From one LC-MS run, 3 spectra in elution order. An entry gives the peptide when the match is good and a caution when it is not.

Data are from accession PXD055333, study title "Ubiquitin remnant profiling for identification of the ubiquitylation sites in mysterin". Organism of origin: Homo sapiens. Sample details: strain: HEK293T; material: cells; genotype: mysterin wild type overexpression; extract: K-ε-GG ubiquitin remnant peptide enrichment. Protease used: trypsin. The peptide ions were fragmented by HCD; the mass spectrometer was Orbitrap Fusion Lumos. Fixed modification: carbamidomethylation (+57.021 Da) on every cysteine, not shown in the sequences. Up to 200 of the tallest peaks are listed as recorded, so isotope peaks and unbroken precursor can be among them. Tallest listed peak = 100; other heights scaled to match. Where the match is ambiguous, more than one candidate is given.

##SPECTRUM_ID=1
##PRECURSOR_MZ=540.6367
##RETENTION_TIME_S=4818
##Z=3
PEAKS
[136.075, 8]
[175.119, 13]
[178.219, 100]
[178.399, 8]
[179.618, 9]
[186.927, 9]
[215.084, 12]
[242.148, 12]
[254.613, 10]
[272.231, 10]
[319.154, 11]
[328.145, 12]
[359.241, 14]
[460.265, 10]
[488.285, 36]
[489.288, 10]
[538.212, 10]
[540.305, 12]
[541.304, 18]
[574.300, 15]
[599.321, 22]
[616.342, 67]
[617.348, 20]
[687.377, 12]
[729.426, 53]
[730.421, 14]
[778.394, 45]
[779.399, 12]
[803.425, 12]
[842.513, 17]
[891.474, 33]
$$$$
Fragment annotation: [(175.12, "y1 +R"), (359.24, "y3 +LA"), (488.29, "y4 +E"), (616.34, "y5 +Q"), (729.43, "y6 +L"), (842.51, "y7 +L"), (778.39, "b6"), (891.47, "b7 +L"), (599.32, "y5-NH3"), (136.08, "imm Y"), (489.29, "y4 isotope"), (617.35, "y5 isotope"), (779.40, "b6 isotope")]
Peptide: MGK[GG]YALLLQELAR [0.99]
Precursor error: +1.1 ppm

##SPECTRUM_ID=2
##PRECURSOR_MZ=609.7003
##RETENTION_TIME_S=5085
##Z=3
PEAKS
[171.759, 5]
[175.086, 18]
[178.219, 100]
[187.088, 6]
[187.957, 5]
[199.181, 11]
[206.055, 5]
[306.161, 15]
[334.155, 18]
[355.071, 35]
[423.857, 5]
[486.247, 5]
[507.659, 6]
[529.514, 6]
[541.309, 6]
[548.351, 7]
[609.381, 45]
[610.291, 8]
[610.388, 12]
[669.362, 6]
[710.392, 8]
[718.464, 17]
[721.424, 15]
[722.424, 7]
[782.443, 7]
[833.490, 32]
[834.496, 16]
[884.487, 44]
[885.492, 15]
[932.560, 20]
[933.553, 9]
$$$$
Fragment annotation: [(548.35, "y4"), (718.46, "y6 +GL"), (833.49, "y7 +D"), (932.56, "y8 +V"), (199.18, "a2"), (834.50, "y7 isotope")]
Peptide: IIK[GG]QQGLVDGLFLLR [0.90]
Precursor error: +0.7 ppm

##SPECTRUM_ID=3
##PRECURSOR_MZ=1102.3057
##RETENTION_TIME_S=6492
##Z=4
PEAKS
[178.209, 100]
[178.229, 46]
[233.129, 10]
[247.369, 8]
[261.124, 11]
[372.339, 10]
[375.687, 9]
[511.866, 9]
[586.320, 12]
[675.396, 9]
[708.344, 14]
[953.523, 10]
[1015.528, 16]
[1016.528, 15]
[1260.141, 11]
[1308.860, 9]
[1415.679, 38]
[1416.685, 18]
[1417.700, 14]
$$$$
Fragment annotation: [(1015.53, "y8"), (1415.68, "y12"), (708.34, "y12++"), (586.32, "b7"), (1016.53, "y8 isotope"), (1416.69, "y12 isotope"), (1417.70, "y12 2nd isotope")]
Peptide: SASGIVAVPFSEWLLGSK[GG]PASGYQAPYIPSTDPQDWLTQK [0.60]